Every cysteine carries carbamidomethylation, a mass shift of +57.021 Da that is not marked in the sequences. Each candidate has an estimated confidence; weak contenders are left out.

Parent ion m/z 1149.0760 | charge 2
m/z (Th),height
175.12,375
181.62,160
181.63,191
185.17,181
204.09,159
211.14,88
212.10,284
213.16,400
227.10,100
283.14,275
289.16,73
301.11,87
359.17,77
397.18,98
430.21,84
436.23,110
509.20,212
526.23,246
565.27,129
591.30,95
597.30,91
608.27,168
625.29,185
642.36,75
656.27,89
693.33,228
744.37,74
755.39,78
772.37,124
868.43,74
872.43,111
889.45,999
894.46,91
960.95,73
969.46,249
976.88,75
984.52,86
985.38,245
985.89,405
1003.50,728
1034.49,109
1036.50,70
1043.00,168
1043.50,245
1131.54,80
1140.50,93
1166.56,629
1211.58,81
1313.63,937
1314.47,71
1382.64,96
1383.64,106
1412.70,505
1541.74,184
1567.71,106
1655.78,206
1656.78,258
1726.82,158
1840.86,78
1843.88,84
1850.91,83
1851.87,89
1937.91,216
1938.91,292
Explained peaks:
  175.12 y1 +R
  289.16 y2 +N
  436.23 y3 +F
  565.27 y4 +E
  693.33 y5 +Q
  889.45 y7 +PV
  1003.50 y8 +N
  1166.56 y9 +Y
  1313.63 y10 +F
  1412.70 y11 +V
  1541.74 y12 +E
  1655.78 y13 +N
  1726.82 y14 +A
  1840.86 y15 +N
  1937.91 y16 +P
  969.46 y16 2+
  1043.00 y17 2+ +F
  213.16 b2 +IV
  642.36 b6
  984.52 b9 +NEV
  872.43 y7-NH3
  960.95 y16-NH3 2+
  1034.49 y17-NH3 2+
  185.17 a2
  212.10 int(PN)
  283.14 int(PNA)
  359.17 int(FPN)
  397.18 int(PNAN)
  430.21 int(FPNA)
  526.23 int(PNANE)
  625.29 int(PNANEV)
  1043.50 y17 2+ isotope
  1656.78 y13 isotope
  1938.91 y16 isotope
Matches: {"IVFPNANEVFYNPVQEFNR": "secure, 99%"}
Modifications: none
Mass error: +4.3 ppm
Share of listed intensity explained: 72%
Bonds covered: 16 of 18
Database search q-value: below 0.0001

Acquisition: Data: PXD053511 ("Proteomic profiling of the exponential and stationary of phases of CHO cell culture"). Sample source (organism): Cricetulus griseus. Peptides were generated by digestion with trypsin. Instrument and fragmentation method: Orbitrap Eclipse, HCD.